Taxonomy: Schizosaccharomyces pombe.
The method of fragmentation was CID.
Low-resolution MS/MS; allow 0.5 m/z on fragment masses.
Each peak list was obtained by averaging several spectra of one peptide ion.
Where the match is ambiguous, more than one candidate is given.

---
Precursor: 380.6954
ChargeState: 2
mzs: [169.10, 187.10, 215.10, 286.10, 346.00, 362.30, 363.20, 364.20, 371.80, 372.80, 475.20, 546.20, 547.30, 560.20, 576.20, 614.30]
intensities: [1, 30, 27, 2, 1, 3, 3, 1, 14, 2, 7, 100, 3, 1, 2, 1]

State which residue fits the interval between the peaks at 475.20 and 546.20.
Gap: 71.00 | Match: alanine (A) | Residue mass: 71.04

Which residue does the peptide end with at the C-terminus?
The residue is lysine (K).

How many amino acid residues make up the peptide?
The peptide has 7 residues.

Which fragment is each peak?
y4 at 475.20, y5 +A at 546.20, b2 +DV at 215.10, b3 +A at 286.10, b6 +EQA at 614.30, a2 at 187.10, p-H2O 2+ at 371.80, y5 M+1 at 547.30

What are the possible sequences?
1. DVAEQAK	almost certain

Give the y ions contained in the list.
y4 and y5.